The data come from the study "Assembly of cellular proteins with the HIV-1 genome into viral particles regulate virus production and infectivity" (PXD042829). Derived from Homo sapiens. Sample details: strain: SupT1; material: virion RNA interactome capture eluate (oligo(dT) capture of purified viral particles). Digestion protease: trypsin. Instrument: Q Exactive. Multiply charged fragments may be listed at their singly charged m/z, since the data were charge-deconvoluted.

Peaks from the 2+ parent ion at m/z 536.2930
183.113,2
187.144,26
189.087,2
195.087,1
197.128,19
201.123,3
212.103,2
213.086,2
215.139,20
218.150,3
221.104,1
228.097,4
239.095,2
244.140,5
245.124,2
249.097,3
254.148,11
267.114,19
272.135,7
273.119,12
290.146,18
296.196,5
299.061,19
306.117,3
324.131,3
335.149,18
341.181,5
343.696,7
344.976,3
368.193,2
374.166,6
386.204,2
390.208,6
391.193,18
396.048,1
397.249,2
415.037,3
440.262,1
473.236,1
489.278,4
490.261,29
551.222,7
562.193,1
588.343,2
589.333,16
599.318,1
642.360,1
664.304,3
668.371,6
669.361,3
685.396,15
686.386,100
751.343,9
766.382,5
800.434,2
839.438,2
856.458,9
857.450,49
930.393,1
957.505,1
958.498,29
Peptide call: ITGNPVVTN[Deamidated]R
Certainty: firm
Modifications: deamidation on N9
Explained intensity: 70%
Source protein: Helicase MOV-10 (MOV10, Q9HCE1)
Precursor neutral mass: 1070.571 Da
Marked peaks: 183.113 is internal VT-H2O, 187.144 is a2, 197.128 is b2-H2O, 201.123 is internal VT, 212.103 is internal NP, 215.139 is b2, 254.148 is b3-H2O, 272.135 is y2-H2O, 273.119 is y2-NH3, 290.146 is y2, 296.196 is internal PVV, 343.696 is y6²⁺, 368.193 is b4-H2O, 374.166 is y3-NH3, 386.204 is b4, 391.193 is y3, 473.236 is y4-NH3, 490.261 is y4, 589.333 is y5, 668.371 is y6-H2O, 669.361 is y6-NH3, 686.386 is y6, 800.434 is y7, 839.438 is y8-H2O, 857.450 is y8, 958.498 is y9